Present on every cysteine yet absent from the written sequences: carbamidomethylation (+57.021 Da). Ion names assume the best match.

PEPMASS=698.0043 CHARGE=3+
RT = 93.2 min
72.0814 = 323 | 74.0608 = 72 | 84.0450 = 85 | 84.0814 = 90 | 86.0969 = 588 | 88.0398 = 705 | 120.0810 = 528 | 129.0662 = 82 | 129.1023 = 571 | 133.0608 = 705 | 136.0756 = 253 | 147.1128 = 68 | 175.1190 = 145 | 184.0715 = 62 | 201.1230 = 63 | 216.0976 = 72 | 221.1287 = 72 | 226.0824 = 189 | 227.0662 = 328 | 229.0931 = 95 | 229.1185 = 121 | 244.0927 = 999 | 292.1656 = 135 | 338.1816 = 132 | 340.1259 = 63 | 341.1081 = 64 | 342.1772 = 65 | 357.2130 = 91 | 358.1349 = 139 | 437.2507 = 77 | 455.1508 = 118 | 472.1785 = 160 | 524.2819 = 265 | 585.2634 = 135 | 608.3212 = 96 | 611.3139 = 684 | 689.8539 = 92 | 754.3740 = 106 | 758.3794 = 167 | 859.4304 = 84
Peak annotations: [(72.0814, "imm. V"), (74.0608, "imm. T"), (84.0450, "imm. E-H2O"), (84.0814, "imm. K-NH3"), (86.0969, "imm. L/I"), (88.0398, "a1"), (120.0810, "imm. F"), (136.0756, "imm. Y"), (175.1190, "y1"), (201.1230, "LD-CO internal"), (216.0976, "a2"), (226.0824, "b2-H2O"), (227.0662, "b2-NH3"), (229.0931, "NN internal"), (229.1185, "LD internal"), (244.0927, "b2"), (292.1656, "YK internal"), (338.1816, "y2"), (340.1259, "b3-H2O"), (341.1081, "b3-NH3"), (342.1772, "NNL internal"), (357.2130, "KLD internal"), (358.1349, "b3"), (437.2507, "y3"), (455.1508, "b4-NH3"), (472.1785, "b4"), (524.2819, "y4"), (585.2634, "b5"), (608.3212, "y10²⁺"), (611.3139, "y5"), (689.8539, "y11²⁺"), (754.3740, "y12²⁺"), (758.3794, "y6"), (859.4304, "y7")]
Candidates:
1. DQNNLEYKLDTFSSVYR (0.99)
Molecular formula: C92H138N24O32
Intensity explained: 82%
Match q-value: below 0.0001
Organism: Cryptococcus neoformans
Observed mass: 2090.991 Da
Order taken from the database: D1-Q2, K8-D10

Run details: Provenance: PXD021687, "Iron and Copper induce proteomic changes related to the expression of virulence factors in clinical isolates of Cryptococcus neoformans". organism=Cryptococcus neoformans VNI. Digestion was done with trypsin. Instrument: Q Exactive HF.